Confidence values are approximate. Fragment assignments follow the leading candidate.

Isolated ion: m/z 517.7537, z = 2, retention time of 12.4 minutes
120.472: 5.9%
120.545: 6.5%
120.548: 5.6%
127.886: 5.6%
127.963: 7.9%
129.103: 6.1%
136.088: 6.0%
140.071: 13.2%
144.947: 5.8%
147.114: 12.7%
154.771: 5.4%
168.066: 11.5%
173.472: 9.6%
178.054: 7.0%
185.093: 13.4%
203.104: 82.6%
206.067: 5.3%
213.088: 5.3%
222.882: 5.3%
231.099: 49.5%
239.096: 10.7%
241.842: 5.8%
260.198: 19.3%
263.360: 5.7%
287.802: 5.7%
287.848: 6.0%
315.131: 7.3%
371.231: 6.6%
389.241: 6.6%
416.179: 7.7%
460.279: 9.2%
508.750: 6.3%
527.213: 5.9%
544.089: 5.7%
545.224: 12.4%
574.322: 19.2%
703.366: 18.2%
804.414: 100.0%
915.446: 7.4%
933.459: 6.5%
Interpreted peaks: 147.114: y1; 260.198: y2; 389.241: y3; 460.279: y4; 574.322: y5; 703.366: y6; 804.414: y7; 933.459: y8; 231.099: b2; 129.103: y1-H2O; 371.231: y3-H2O; 915.446: y8-H2O; 213.088: b2-H2O; 203.104: a2; 508.750: parent-H2O²⁺; 315.131: int(ENA); 416.179: int(TENA)
Proposed peptide: TETENAEIK (confident)
Mods: none; Formula: C42H71N11O19; Precursor error: +0.1 ppm; Explained intensity: 68%; Measured neutral mass: 1033.493 Da; Order not fixed by the main ion series: none

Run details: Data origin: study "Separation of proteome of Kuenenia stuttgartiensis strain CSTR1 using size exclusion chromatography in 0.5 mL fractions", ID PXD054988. The biological material was derived from Candidatus Kuenenia stuttgartensis. Cell extract of the anammox bacterium Kuenenia stuttgartiensis strain CSTR1 was separated by size exclusion chromatography into 0.5 mL fractions. Each fraction and the crude extract were analysed by shotgun proteomics to map protein elution profiles. Conditions of this sample: run type: fraction series; strain: CSTR1; material: cell extract; extract: size exclusion fraction F3 (0.5 mL); fraction: F3. Enzymatic digestion was performed using trypsin. Fragmentation was carried out by HCD, with Orbitrap Fusion as the instrument.